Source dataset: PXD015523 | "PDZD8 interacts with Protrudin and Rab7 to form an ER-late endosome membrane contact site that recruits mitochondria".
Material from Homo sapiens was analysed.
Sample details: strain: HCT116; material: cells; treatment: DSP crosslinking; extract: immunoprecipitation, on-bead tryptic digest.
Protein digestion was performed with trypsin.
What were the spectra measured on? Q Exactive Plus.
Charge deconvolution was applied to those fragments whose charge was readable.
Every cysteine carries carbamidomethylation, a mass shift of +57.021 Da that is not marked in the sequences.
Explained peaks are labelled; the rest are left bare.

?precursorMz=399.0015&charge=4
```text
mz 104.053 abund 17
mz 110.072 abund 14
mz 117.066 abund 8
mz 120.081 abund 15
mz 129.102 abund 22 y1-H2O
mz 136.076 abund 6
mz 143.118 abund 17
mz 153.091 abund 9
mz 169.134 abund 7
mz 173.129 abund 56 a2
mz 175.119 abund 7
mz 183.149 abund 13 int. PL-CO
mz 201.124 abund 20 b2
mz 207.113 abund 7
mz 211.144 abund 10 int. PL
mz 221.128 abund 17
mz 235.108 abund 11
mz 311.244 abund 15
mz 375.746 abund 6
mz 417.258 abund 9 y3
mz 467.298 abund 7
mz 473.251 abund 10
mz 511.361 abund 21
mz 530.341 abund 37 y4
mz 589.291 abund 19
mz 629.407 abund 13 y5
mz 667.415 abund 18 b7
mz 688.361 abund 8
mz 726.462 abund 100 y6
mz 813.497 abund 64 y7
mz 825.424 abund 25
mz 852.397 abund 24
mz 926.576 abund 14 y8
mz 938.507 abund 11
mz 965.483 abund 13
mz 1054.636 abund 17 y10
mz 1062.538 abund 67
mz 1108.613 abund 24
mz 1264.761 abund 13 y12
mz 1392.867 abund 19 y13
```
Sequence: SIKPLGAISPVLNRK, probability 99%
Elemental formula: C72H129N21O19
Monoisotopic mass: 1591.9774 Da
Error: -0.3 ppm
Bond coverage: 9 of 14
Protein: PDZ domain-containing protein 8 (PDZD8, Q8NEN9)
Taxon: Homo sapiens
Peptide ends: one end was not made by the enzyme
Residues the ladder does not order: S1-I2, P4-L5, G6-A7, N13-K15